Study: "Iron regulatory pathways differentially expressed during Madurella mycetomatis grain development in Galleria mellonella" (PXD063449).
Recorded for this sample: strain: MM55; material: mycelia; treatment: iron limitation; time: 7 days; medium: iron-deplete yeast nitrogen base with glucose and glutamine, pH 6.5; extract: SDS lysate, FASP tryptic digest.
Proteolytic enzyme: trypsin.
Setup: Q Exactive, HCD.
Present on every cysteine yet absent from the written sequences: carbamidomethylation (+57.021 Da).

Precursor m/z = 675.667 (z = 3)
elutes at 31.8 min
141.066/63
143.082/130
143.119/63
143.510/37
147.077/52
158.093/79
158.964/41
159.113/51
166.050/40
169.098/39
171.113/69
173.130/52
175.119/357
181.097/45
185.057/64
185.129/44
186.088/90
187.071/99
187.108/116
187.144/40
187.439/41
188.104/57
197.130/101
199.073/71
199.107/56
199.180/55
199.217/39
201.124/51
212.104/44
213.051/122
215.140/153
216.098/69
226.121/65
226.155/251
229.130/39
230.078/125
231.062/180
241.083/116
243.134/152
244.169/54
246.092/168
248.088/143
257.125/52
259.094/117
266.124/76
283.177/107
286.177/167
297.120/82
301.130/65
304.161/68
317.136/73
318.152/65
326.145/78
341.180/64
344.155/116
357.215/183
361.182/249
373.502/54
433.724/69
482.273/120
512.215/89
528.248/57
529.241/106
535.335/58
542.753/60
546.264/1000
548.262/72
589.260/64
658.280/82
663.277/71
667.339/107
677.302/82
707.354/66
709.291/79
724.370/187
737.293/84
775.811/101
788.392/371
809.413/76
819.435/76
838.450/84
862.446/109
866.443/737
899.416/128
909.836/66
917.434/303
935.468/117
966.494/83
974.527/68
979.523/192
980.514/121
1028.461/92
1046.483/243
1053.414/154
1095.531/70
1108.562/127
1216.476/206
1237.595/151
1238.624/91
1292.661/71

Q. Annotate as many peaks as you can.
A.
175.119: y1+ +R
304.161: y2+ +E
361.182: y3+ +G
181.097: y3++
546.264: y5+ +GQ
788.392: y7+ +LE
917.434: y8+ +E
1046.483: y9+ +E
143.082: b2+ +AA
257.125: b4+ +GG
482.273: b6+ +PK
809.413: b9+ +PTE
866.443: b10+ +G
433.724: b10++
979.523: b11+ +L
1108.562: b12+ +E
1237.595: b13+ +E
158.093: y1-NH3+
344.155: y3-NH3+
528.248: y5-H2O+
529.241: y5-NH3+
658.280: y6-NH3+
899.416: y8-H2O+
1028.461: y9-H2O+
667.339: b14-NH3++
229.130: a4+
143.119: int. GL-CO
171.113: int. GL
186.088: int. GQ
187.071: int. EG
199.107: int. PT
212.104: int. GGP
215.140: int. LE-CO
226.155: int. PK
241.083: int. EE-H2O
243.134: int. LE
259.094: int. EE
283.177: int. GPK

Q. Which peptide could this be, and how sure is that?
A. AAGGPKPTEGLEELEGQGER
Assignment confidence: almost certain, 99%
Not ruled out: -

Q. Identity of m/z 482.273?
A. Ion b6+ is the peak at m/z 482.273: the first 6 residues (AAGGPK), charge 1+.

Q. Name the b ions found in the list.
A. b2, b4, b6, b9, b10, b11, b12 and b13.

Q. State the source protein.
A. Urease accessory protein G (MMYC01_202108, A0A175WAA6), residues 258 to 277.